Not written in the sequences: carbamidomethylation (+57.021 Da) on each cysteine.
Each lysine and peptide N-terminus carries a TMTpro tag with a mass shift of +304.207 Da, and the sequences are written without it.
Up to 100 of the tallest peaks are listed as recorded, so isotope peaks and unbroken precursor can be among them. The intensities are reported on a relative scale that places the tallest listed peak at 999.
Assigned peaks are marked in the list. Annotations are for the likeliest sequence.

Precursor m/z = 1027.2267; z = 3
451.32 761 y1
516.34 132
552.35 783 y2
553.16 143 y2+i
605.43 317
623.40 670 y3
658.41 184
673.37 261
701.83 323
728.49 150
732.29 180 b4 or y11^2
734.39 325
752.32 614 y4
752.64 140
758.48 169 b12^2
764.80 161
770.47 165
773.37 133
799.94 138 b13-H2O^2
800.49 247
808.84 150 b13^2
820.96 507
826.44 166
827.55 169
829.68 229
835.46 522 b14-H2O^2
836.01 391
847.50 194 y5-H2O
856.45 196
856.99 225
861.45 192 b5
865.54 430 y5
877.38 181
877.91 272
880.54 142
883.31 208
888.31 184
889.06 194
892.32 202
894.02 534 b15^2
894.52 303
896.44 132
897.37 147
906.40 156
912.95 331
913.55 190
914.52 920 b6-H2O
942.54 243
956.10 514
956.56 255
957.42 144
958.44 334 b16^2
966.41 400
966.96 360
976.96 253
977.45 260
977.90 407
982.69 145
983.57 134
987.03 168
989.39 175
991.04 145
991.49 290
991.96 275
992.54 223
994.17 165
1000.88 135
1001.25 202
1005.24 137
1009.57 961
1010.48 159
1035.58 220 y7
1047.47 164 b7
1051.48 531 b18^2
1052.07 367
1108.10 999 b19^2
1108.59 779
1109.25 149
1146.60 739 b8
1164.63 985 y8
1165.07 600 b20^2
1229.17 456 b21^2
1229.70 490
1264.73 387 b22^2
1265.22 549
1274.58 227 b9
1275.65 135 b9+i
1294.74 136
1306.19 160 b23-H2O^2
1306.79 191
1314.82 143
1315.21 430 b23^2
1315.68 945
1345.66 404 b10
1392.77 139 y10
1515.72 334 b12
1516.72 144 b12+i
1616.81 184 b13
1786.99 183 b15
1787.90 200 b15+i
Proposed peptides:
* DQALEADVQAGLTAVEEGLLEATK (confidence 99%)
Mods: only the fixed ones
Formula: C121[13C]14H225N29[15N]4O47
Mass error: +0.0 ppm
Explained intensity: 46%
Bond coverage: 17 of 23
Protein: Octaprenyl-diphosphate synthase (KY5_4728, A0A291QE10)
Residues: 13-36
Precursor neutral mass: 3078.658 Da
Stretches of unproven order: D1-E5, A6-D7, G11-L12

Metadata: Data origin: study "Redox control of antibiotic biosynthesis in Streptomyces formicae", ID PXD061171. The sample was taken from Streptomyces formicae. The sample: material: whole-cell biomass; medium: SFM agar; time: 5 days growth. Cleaved with trypsin. For these measurements the instrument was Orbitrap Eclipse and fragmentation was done by CID. Expect fragment mass errors of up to 0.5 m/z.